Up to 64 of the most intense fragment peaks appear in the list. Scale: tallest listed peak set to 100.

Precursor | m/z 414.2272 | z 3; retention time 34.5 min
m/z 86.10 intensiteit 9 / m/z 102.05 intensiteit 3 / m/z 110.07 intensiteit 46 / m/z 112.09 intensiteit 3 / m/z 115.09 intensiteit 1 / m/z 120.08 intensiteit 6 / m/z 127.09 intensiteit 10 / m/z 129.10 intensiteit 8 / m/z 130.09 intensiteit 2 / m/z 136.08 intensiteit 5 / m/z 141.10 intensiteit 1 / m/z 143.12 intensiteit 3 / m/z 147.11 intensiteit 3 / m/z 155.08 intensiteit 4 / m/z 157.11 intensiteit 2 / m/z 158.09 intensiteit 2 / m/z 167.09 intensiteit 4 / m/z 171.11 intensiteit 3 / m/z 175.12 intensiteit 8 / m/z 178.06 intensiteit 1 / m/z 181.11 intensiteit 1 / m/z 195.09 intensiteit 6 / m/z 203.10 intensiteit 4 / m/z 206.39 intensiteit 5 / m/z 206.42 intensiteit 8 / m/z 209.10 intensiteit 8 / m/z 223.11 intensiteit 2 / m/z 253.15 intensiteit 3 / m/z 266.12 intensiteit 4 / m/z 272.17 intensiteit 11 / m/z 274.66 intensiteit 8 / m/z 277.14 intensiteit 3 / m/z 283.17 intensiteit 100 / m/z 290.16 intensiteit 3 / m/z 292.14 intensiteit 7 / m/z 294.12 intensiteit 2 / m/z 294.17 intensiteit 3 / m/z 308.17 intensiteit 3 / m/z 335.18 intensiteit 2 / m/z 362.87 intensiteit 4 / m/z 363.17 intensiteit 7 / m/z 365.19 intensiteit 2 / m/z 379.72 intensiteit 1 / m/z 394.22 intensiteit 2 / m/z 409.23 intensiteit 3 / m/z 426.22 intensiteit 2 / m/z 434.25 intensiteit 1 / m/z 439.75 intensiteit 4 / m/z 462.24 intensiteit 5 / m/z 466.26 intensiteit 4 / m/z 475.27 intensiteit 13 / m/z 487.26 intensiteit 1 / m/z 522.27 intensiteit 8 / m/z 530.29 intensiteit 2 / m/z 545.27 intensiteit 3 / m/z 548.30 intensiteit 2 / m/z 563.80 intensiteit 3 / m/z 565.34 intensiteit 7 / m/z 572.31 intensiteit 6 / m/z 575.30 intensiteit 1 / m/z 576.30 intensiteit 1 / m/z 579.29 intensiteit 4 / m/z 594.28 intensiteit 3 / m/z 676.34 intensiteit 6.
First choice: PGHAVVDHRPR [high, 99%]
Chemical formula: C53H85N21O14 | Mass error: +1.0 ppm | Backbone bonds with an ion: 8 of 10 | From protein: RNA-binding protein 26 (RBM26, Q5T8P6) | Precursor neutral mass: 1239.660 Da
Ion assignments: imm H = 110.07, imm R-NH3 = 112.09, a2+ = 127.09, internal-AV-CO = 143.12, b2+ = 155.08, y1-H2O+ = 157.11, y1-NH3+ = 158.09, internal-GH-CO = 167.09, internal-AV = 171.11, y1+ = 175.12, internal-HA-CO = 181.11, internal-GH = 195.09, internal-HA = 209.10, y2+ = 272.17, y4-NH3++ = 274.66, y4++ = 283.17, b3+ = 292.14, internal-HR = 294.17, internal-HAV = 308.17, a4+ = 335.18, y9+++ = 362.87, b4+ = 363.17, internal-GHAV = 365.19, a5+ = 434.25, y7++ = 439.75, b5+ = 462.24, y8-H2O++ = 466.26, y8++ = 475.27, y4-NH3+ = 548.30, y10-NH3++ = 563.80, y4+ = 565.34, y10++ = 572.31, b7+ = 676.34

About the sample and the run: The specimen is from Homo sapiens. Fragmentation | HCD.